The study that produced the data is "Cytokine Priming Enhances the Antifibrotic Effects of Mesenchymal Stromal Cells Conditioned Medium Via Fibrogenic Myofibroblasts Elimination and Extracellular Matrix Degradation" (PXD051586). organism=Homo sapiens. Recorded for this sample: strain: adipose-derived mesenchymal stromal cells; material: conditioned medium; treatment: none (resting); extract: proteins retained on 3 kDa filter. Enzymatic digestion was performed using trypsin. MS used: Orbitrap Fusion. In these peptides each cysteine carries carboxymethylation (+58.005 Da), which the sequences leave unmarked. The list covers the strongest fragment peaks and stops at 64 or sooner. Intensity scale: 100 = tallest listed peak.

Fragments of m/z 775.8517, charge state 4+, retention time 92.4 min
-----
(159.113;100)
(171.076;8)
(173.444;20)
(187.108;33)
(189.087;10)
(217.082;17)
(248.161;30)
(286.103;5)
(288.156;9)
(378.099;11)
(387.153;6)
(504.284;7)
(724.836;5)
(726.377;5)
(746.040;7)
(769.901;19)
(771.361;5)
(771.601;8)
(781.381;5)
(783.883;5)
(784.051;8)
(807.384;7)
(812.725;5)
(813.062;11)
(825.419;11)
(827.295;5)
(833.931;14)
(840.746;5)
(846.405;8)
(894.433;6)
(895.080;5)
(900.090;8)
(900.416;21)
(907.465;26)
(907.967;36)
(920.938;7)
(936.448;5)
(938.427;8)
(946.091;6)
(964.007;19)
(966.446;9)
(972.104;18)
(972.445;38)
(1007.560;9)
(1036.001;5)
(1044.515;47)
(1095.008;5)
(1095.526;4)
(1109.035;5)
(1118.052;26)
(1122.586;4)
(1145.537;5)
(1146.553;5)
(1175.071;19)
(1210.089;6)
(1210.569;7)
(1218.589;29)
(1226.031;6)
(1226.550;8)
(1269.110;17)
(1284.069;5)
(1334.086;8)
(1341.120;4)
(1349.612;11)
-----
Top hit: SVTDCTSNFCLFQSNSKDLLFRDDTK
P(correct): 99%
Next best: n/a
Molecular formula: C131H202N34O49S2
Calculated mass: 3099.3801 Da
Mass error: -0.8 ppm
Share of listed intensity explained: 80%
Backbone bonds with an ion: 17 of 25
Protein match: Serotransferrin (TF, Q29443)
Taxon: Bos taurus
Measured neutral mass: 3099.378 Da
Peak annotations:
159.113: a2
171.076: TS-18 internal
187.108: b2
189.087: TS internal
217.082: TD internal
248.161: y2
288.156: b3
378.099: TDC internal
504.284: y8^2+
726.377: y12^2+
769.901: y13^2+
771.361: parent-18^4+
771.601: parent-17^4+
781.381: y6
812.725: y20^3+
813.062: y20^3+ iso1
825.419: y14-17^2+
833.931: y14^2+
846.405: y21^3+
900.090: y22^3+
900.416: y22^3+ iso1
907.465: y15^2+
907.967: y15^2+ iso1
938.427: y23^3+
964.007: y16^2+
972.104: y24^3+
972.445: y24^3+ iso1
1007.560: y8
1036.001: y17-17^2+
1044.515: y17^2+
1109.035: y18-18^2+
1118.052: y18^2+
1122.586: y9
1175.071: y19^2+
1210.089: y20-17^2+
1218.589: y20^2+
1269.110: y21^2+
1341.120: y22-17^2+
1349.612: y22^2+